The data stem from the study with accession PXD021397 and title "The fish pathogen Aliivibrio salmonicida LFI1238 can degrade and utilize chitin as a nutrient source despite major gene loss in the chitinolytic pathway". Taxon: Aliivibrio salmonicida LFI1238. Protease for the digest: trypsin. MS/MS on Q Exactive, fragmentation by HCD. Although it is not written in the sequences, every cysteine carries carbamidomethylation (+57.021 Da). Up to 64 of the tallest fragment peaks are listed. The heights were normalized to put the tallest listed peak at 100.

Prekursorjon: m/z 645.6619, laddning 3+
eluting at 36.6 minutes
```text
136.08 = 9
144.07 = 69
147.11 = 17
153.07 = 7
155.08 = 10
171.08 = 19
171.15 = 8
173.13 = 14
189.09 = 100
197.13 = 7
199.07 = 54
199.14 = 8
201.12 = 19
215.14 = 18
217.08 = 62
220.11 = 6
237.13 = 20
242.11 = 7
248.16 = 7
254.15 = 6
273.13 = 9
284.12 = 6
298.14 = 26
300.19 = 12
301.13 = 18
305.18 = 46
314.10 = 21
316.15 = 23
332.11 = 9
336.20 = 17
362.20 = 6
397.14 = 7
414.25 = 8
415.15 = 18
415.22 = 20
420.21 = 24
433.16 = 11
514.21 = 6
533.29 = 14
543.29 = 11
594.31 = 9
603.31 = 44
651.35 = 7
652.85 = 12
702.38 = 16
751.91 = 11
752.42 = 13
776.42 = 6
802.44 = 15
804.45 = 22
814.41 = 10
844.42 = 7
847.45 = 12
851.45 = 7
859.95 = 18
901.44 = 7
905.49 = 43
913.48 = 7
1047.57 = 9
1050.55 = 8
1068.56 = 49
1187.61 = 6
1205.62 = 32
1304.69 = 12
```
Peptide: DTDTVVVHYTGTLIDGTK - 0.99
Chemical formula: C84H135N21O31
Theoretical neutral mass: 1933.9633 Da
Precursor mass error: +0.3 ppm
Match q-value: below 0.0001
Protein's organism: Aliivibrio salmonicida
Precursor neutral mass: 1933.964 Da
Fragment matches:
m/z 136.08: imm Y
m/z 147.11: y1
m/z 171.15: internal VV-CO
m/z 173.13: internal TV-CO
m/z 189.09: a2
m/z 197.13: internal TL-H2O
m/z 199.07: b2-H2O
m/z 199.14: internal VV
m/z 201.12: internal TV
m/z 215.14: internal TL
m/z 217.08: b2
m/z 237.13: internal VH
m/z 248.16: y2
m/z 273.13: internal HY-CO
m/z 298.14: internal DTV-H2O
m/z 300.19: internal TVV
m/z 301.13: internal HY
m/z 305.18: y3
m/z 314.10: b3-H2O
m/z 316.15: internal DTV
m/z 332.11: b3
m/z 336.20: internal VVH
m/z 415.15: b4-H2O
m/z 415.22: internal DTVV
m/z 420.21: y4
m/z 433.16: b4
m/z 514.21: b5-H2O
m/z 533.29: y5
m/z 594.31: y11-H2O^2
m/z 603.31: y11^2
m/z 652.85: y12^2
m/z 702.38: y13^2
m/z 751.91: y14^2
m/z 752.42: y14^2 M+1
m/z 802.44: y15^2
m/z 804.45: y8
m/z 844.42: b16^2
m/z 859.95: y16^2
m/z 905.49: y9
m/z 1050.55: y10-H2O
m/z 1068.56: y10
m/z 1187.61: y11-H2O
m/z 1205.62: y11
m/z 1304.69: y12